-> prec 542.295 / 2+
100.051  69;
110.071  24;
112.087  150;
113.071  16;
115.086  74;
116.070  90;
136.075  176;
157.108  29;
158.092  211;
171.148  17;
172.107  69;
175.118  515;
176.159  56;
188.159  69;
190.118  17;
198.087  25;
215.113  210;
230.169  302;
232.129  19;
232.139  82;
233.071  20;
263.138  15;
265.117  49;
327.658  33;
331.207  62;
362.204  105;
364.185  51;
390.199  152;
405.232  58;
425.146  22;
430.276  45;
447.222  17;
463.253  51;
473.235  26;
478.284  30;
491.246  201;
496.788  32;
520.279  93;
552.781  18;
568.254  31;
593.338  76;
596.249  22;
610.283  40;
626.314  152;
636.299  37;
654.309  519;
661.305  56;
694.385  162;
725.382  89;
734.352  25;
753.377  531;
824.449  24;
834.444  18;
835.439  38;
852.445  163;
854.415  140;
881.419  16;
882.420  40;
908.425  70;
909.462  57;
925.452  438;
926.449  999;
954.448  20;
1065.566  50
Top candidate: [TMT6plex]-C[Carbamidomethyl]TYVVGR
Est. probability: 99%
PTMs: a TMT 6/10/11-plex tag on the N-terminus and carbamidomethylation on C1; Molecular formula: C44[13C]4H79N12[15N]O13S; Theoretical neutral mass: 1082.5746 Da; Matched intensity: 60%; Backbone bonds with an ion: 6 of 6; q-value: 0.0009; Precursor neutral mass: 1082.575 Da; Stretches of unproven order: none
Peak annotations: imm. R-NH3 = 112.087, imm. Y = 136.075, y1-H2O = 157.108, y1-NH3 = 158.092, y1 = 175.118, y2-NH3 = 215.113, tag ion = 230.169, y2 = 232.139, YV internal = 263.138, TY internal = 265.117, y3 = 331.207, a1 = 362.204, TYV internal = 364.185, b1 = 390.199, y4 = 430.276, a2 = 463.253, b2-H2O = 473.235, b2 = 491.246, y5 = 593.338, a3 = 626.314, b3-H2O = 636.299, b3 = 654.309, y6 = 694.385, a4 = 725.382, b4 = 753.377, a5 = 824.449, b5 = 852.445, b6 = 909.462

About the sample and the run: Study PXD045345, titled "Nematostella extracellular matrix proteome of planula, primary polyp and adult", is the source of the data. The origin of the sample is Nematostella vectensis. Experimental condition: material: decellularized mesoglea (extracellular matrix). Proteolysis: trypsin. Analysis was carried out on Q Exactive.